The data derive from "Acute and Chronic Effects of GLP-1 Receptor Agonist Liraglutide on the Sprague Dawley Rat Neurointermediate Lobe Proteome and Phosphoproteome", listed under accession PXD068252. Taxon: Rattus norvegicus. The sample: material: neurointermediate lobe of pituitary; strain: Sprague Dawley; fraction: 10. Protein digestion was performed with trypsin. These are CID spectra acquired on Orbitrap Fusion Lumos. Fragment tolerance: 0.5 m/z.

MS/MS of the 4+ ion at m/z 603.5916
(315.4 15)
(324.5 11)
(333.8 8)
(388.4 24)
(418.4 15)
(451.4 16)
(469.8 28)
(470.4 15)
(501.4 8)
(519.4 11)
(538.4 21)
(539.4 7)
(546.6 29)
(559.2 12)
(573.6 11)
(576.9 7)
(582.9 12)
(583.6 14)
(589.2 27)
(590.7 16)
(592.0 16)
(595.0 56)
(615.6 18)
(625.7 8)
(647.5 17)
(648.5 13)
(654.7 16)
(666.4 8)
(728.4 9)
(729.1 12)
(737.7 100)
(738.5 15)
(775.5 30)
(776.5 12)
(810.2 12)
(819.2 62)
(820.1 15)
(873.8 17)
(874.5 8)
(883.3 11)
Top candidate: [TMTpro]-LTQQYN[Deamidated]ELLHSLQSK[TMTpro] (confidence 90%)
Modifications: a TMTpro tag on the N-terminus, deamidation on N6 and a TMTpro tag on K15
Theoretical neutral mass: 2410.3353 Da
Error: +0.8 ppm
Matched intensity: 51%
Bonds covered: 10 of 14
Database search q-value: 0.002
Interpreted peaks: y(10)^2 (737.7); y(11)^2 (819.2); b(4) (775.5); y(2) (538.4); y(8)^2 (615.6); b(12)^2 (873.8); b(3) (647.5); b(7)^2 (592.0); y(1) (451.4); b(1) (418.4); y(7)^2 (559.2); b(4) iso1 (776.5); b(2) (519.4); y(12)^2 (883.3); b(2)-H2O (501.4); y(3)^2 (333.8); y(3) (666.4); y(2) iso1 (539.4)